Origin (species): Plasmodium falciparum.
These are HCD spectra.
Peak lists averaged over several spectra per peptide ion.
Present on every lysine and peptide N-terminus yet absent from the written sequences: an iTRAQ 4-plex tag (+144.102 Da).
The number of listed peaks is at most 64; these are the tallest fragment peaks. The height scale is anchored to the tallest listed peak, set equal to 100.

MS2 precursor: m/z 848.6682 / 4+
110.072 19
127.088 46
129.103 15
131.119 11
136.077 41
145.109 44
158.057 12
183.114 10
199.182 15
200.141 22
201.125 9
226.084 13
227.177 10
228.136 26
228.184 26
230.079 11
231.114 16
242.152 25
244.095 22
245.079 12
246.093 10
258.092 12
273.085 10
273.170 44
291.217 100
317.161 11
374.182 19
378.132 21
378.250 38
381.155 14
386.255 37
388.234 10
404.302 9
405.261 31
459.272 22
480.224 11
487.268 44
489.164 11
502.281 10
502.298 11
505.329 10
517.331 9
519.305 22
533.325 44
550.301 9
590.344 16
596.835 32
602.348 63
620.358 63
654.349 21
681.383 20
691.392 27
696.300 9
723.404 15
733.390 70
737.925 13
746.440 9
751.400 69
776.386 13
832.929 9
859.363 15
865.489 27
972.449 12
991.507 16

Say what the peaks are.
y1 at 291.217 | y2 at 405.261 | y3 at 519.305 | y4 at 590.344 | y5 at 691.392 | y8++ at 596.835 | y9++ at 654.349 | y11++ at 776.386 | y12++ at 832.929 | b1 at 273.170 | b2 at 386.255 | b3 at 533.325 | b4 at 620.358 | b5 at 751.400 | y2-NH3 at 388.234 | y3-NH3 at 502.281 | b4-H2O at 602.348 | b5-H2O at 733.390 | a3 at 505.329 | a5 at 723.404 | internal LL-CO at 199.182 | internal NI-CO at 200.141 | internal LL at 227.177 | internal NI at 228.136 | internal ND at 230.079 | internal LQ at 242.152 | internal ED at 245.079 | internal MN at 246.093 | internal FDD at 378.132 | whole tag at 145.109

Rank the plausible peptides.
- QIFSMLLQFDDMNIEDDKNDTANNK	confident, 99%

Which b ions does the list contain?
b1, b2, b3, b4 and b5.